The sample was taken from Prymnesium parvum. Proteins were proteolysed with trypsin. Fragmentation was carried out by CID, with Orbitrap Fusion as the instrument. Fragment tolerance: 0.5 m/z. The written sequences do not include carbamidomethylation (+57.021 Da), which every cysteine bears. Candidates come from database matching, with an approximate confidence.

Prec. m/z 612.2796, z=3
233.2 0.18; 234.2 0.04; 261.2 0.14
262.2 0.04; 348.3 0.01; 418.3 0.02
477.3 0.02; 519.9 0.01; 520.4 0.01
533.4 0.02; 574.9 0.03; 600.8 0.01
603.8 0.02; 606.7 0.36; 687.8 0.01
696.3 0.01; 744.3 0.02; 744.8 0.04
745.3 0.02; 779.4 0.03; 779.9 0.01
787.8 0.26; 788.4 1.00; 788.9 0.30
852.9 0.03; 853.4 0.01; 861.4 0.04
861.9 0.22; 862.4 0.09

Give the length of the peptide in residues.
Peptide length = 15 residues.

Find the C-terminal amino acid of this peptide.
Lysine (K)

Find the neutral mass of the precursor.
1833.817 Da, found by subtracting 1.00728 from the m/z and multiplying the difference by 3.

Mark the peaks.
a2 at 233.2; b2 at 261.2; y14³⁺ at 574.9; parent-H2O³⁺ at 606.7; y13²⁺ at 787.8; y14²⁺ at 861.4

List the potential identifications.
{"IFSNCMEEKYDAVTK": 0.99}

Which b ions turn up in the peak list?
b2.

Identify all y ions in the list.
y13 and y14.